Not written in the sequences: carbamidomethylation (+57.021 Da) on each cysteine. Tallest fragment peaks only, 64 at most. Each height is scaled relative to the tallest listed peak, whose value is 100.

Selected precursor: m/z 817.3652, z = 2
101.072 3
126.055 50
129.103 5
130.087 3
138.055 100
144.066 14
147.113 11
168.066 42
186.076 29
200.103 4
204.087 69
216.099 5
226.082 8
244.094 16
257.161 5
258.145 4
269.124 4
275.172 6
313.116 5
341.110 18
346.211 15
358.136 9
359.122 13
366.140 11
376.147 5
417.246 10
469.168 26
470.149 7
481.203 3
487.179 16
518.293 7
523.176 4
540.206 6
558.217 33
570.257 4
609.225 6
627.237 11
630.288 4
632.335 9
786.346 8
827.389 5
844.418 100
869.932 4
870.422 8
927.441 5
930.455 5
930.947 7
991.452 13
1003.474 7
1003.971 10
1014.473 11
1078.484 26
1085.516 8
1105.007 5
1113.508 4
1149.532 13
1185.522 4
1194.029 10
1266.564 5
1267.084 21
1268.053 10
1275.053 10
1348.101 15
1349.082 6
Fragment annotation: y1 +K at 147.11; y2 +Q at 275.17; y3 +A at 346.21; y4 +A at 417.25; y5 +T at 518.29; y6 +N at 632.34; y8 +PD at 844.42; b2 +(+27.99)-NT at 244.09; b3 +D at 359.12; b4 +Q at 487.18; b5 +A at 558.22; y1-H2O at 129.10; y1-NH3 at 130.09; y2-H2O at 257.16; y2-NH3 at 258.15; y8-NH3 at 827.39; b2-H2O at 226.08; b3-H2O at 341.11; b4-H2O at 469.17; b4-NH3 at 470.15; b5-H2O at 540.21; a2 at 216.10; int PDNTAA at 570.26; immonium Q at 101.07
Call: (+27.99)-NTDQATMPDNTAAQK
How sure: 75%
Other contenders: NT(+27.99)DQATMPDNTAAQK, probability 10%
Positional isomers that this scan does not fully resolve.
Organism: Homo sapiens
Measured neutral mass: 1632.716 Da

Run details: Sample: Homo sapiens. Sample details: strain: SK-MEL-103; material: cells; treatment: bait: FLAG-S-NRAS Q61R; extract: tandem affinity purification (anti-FLAG then S-protein). Peptides were generated by digestion with trypsin. Setup: Q Exactive, HCD.